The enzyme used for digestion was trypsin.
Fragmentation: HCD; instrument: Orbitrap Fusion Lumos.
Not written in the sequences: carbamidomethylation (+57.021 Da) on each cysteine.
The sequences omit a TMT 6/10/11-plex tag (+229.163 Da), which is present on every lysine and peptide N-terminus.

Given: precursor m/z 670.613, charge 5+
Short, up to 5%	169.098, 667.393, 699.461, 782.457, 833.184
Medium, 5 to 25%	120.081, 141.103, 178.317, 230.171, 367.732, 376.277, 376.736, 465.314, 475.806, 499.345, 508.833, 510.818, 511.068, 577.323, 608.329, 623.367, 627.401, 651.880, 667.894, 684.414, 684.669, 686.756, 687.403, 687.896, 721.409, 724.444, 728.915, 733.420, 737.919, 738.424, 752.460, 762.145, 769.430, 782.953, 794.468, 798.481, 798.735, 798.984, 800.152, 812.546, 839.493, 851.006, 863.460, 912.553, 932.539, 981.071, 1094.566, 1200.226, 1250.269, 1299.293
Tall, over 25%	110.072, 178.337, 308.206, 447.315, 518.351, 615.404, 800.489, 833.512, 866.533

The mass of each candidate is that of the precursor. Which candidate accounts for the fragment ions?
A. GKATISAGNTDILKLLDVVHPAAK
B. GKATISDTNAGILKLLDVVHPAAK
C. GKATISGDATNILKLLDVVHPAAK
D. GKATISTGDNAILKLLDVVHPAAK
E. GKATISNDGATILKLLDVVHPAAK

It is E, GKATISNDGATILKLLDVVHPAAK.

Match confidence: confident
Peak annotations: H immonium (110.072); internal PA-CO (141.103); internal PA (169.098); tag ion (230.171); y4++ (308.206); y1 (376.277); y5++ (376.736); y2 (447.315); b5++ (465.314); y7++ (475.806); b6++ (508.833); y3 (518.351); y4 (615.404); b8++ (623.367); b9++ (651.880); b14+++ (686.756); b10++ (687.403); internal KLLD (699.461); b15+++ (724.444); b11-H2O++ (728.915); b11++ (737.919); b11++ isotope (738.424); y5 (752.460); b16+++ (762.145); b12++ (794.468); b17+++ (800.489); b18+++ (833.512); b13++ (851.006); b19+++ (866.533); b17++ (1200.226); b19++ (1299.293)